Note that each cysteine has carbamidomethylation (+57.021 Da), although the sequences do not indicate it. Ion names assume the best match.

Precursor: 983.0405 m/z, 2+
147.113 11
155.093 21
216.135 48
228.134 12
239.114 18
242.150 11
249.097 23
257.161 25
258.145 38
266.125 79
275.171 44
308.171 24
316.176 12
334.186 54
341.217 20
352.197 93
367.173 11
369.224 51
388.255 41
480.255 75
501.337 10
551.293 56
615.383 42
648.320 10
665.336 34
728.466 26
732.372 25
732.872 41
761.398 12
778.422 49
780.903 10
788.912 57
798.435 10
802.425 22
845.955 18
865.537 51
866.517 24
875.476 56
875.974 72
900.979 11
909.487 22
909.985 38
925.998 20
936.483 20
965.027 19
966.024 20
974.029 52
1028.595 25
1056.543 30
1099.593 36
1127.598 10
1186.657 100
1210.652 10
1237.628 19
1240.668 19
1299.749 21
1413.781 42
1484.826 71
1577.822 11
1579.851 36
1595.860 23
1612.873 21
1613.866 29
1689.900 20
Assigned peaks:
y10	1186.657
b3	352.197
internal HQ	266.125
b4	480.255
y15++ isotope	875.974
y13	1484.826
b14++	788.912
y15++	875.476
b5	551.293
b3-H2O	334.186
precursor-NH3++	974.029
y7	865.537
b7	778.422
y2	275.171
y5	615.383
y12	1413.781
b13++ isotope	732.872
y3	388.255
b16++ isotope	909.985
y2-NH3	258.145
b6	665.336
y14 isotope	1613.866
y6	728.466
b13++	732.372
y8	1028.595
y2-H2O	257.161
y14-NH3	1595.860
b16++	909.487
y14	1612.873
y11	1299.749
y16++	925.998
b9	936.483
b15	1689.900
internal LNL	341.217
internal TH	239.114
b7-NH3	761.398
internal NI	228.134
internal THQ	367.173
internal LQ	242.150
y1	147.113
b16-NH3++	900.979
b6-NH3	648.320
y14-NH3++	798.435
y4	501.337
Peptide: LTHQANISAYHLNLLQK isolated at M+1 (highly likely)
PTMs: none | Chemical formula: C88H142N26O25 | Bonds covered: 15 of 16 | Precursor neutral mass: 1964.066 Da (M+1 peak) | Order not shown by the fragments: S8-A9

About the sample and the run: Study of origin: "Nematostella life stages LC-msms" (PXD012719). Sampled organism(s): Nematostella vectensis. Proteins were subjected to digestion with trypsin. MS/MS on Q Exactive, fragmentation by HCD.